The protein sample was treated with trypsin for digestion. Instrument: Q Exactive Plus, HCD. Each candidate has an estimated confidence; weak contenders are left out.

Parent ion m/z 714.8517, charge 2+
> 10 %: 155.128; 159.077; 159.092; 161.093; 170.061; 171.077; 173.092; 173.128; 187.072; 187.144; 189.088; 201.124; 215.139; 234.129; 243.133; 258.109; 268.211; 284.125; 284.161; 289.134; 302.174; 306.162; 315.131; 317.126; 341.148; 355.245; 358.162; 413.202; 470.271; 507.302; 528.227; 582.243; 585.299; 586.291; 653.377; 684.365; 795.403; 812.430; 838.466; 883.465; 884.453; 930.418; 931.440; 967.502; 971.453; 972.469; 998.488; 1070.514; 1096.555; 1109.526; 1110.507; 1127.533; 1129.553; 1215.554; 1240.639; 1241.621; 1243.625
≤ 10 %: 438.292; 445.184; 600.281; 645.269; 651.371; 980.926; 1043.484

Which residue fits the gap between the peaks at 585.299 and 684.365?
Gap: 99.066 | Match: valine (V) | Residue mass: 99.068

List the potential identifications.
TSLEDAQVDDSIK[Label:13C(6)15N(2)]
Probability: 99%
Lower-ranked matches: none in contention

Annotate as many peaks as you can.
998.488  y(9)
1127.533  y(10)
284.161  b(3)-18
189.088  b(2)
883.465  y(8)
161.093  a(2)
215.139  internal-LE-28
173.128  internal-SL-28
684.365  y(6)
585.299  y(5)
812.430  y(7)
243.133  internal-LE
155.128  y(1)
355.245  y(3)
171.077  b(2)-18
358.162  internal-LED
1109.526  y(10)-18
470.271  y(4)
187.072  internal-DA
201.124  internal-SL
795.403  y(7)-17
302.174  b(3)
159.077  internal-DA-28
1110.507  y(10)-17
413.202  b(4)-18
268.211  y(2)
315.131  internal-DAQ
528.227  b(5)-18